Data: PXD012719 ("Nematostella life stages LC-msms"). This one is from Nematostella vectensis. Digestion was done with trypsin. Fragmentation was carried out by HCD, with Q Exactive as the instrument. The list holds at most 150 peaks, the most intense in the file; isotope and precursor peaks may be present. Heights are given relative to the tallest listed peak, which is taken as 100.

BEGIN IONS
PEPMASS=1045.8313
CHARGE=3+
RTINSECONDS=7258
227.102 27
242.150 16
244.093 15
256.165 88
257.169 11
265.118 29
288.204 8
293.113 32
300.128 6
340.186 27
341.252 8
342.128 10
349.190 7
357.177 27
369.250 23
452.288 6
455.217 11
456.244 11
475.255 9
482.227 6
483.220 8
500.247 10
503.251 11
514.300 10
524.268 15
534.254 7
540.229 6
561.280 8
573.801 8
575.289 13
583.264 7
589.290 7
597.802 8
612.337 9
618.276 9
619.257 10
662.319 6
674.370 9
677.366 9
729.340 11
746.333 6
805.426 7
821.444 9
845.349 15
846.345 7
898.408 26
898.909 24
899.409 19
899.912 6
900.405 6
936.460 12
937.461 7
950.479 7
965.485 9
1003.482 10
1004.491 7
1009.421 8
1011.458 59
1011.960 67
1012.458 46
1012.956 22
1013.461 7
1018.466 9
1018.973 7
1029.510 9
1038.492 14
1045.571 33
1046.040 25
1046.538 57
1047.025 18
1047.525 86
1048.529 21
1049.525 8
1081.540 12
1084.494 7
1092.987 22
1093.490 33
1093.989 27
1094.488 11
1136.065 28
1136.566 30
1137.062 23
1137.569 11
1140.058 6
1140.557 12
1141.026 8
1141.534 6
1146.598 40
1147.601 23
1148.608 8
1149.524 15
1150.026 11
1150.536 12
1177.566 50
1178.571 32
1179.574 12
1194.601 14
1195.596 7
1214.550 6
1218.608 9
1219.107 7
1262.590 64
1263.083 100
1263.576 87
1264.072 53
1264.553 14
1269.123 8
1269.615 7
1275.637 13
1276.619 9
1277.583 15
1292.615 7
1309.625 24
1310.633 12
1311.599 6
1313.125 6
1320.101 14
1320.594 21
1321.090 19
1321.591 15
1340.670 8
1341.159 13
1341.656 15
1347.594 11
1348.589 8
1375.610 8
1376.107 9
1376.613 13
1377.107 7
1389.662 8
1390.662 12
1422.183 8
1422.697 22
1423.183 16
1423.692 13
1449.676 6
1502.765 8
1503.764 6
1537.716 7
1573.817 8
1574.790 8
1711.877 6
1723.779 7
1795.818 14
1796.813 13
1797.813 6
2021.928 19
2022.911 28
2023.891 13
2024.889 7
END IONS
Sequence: YEYGSTGVLEYYHANLEPIMQYPELR
Confidence: 90%
Mods: none
Formula: C144H207N33O44S
Precursor error: +0.8 ppm
Cleavages seen: 12 of 25
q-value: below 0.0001
From protein: CYRIA/CYRIB Rac1 binding domain-containing protein (NEMVEDRAFT_v1g242616, A7S3J0)
Protein's organism: Nematostella vectensis
Order taken from the database: Y1-E2, G4-V8, L9-H13, N15-L16, P18-I19, P23-E24, L25-R26
Assignments:
- a2, 265.118
- y2, 288.204
- b2, 293.113
- y4, 514.300
- y9++, 573.801
- y5, 677.366
- y6, 805.426
- y7, 936.460
- y7 isotope, 937.461
- y18++, 1140.058
- y18++ isotope, 1140.557
- y9, 1146.598
- y9 isotope, 1147.601
- y9 2nd isotope, 1148.608
- y10, 1275.637
- b22++, 1311.599
- y23++, 1340.670
- y24++, 1422.183
- y12, 1502.765
- y12 isotope, 1503.764
- y13, 1573.817